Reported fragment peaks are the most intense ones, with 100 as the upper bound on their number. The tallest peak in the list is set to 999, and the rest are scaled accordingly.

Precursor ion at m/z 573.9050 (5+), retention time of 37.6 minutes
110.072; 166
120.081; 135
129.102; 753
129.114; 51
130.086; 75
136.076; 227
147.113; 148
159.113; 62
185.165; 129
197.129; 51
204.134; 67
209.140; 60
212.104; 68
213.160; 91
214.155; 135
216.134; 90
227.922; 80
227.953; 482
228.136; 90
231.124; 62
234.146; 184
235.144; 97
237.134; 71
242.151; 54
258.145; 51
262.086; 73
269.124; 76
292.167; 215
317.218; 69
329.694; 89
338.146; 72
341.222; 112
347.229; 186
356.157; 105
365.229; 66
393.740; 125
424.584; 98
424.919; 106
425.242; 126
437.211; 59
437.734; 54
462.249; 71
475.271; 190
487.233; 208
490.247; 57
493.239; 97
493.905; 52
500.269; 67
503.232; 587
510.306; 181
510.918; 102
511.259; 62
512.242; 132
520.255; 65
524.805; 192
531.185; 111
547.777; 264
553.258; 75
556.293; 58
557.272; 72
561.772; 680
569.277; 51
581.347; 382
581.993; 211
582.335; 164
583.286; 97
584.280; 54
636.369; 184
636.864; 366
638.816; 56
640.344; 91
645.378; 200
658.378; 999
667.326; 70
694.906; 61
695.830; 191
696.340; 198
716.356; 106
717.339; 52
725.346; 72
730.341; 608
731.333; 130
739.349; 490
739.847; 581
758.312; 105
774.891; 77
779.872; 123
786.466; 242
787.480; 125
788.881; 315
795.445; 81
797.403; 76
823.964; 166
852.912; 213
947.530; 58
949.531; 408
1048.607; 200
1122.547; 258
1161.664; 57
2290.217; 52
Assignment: C(+39.99)GSKDNIKHVPGGGSVQIVYKPVDLSK
Conf.: likely
Runners-up: none in contention
Neutral mass: 2864.489 Da
Fragment annotation:
* 658.378 = y6
* 129.102 = y1-H2O
* 561.772 = b10 2+
* 730.341 = b15-H2O 2+
* 503.232 = b9-H2O 2+
* 739.847 = b15 2+ isotope
* 739.349 = b15 2+
* 949.531 = y8
* 581.347 = y10 2+
* 636.864 = y11-NH3 2+
* 788.881 = b16 2+
* 1122.547 = b10
* 786.466 = y7
* 136.076 = Imm-Y
* 292.167 = internal YK
* 852.912 = b17 2+
* 581.993 = y17 3+
* 645.378 = y11 2+
* 1048.607 = y9
* 524.805 = y9 2+
* 695.830 = b14 2+
* 475.271 = y8 2+
* 347.229 = y3
* 636.369 = y11-H2O 2+
* 234.146 = y2
* 823.964 = y16 2+
* 110.072 = Imm-H
* 147.113 = y1
* 214.155 = internal QI-CO
* 512.242 = b9 2+
* 185.165 = internal IV-CO
* 425.242 = internal PVDL
* 393.740 = y7 2+
* 779.872 = b16-H2O 2+
* 531.185 = b5
* 758.312 = b7
* 356.157 = internal PGGGS
* 493.239 = b15 3+
* 213.160 = internal IV
* 216.134 = y2-H2O
* 228.136 = internal NI
* 329.694 = y6 2+
* 795.445 = y15 2+
* 269.124 = internal PGGG
* 130.086 = y1-NH3
* 553.258 = b10-NH3 2+
* 462.249 = y4
* 237.134 = internal HV
* 667.326 = b13 2+
* 212.104 = internal PGG
* 365.229 = internal KHV
* 694.906 = y12 2+
* 209.140 = internal HV-CO
* 638.816 = b12 2+
* 242.151 = internal QI
* 197.129 = internal VP

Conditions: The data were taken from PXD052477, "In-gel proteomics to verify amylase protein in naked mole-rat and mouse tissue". Species in the dataset: Mus musculus and Heterocephalus glaber. Conditions of this sample: extract: in-gel tryptic digest. The proteins were cleaved with trypsin. Instrument and fragmentation method: Orbitrap Exploris 480, HCD.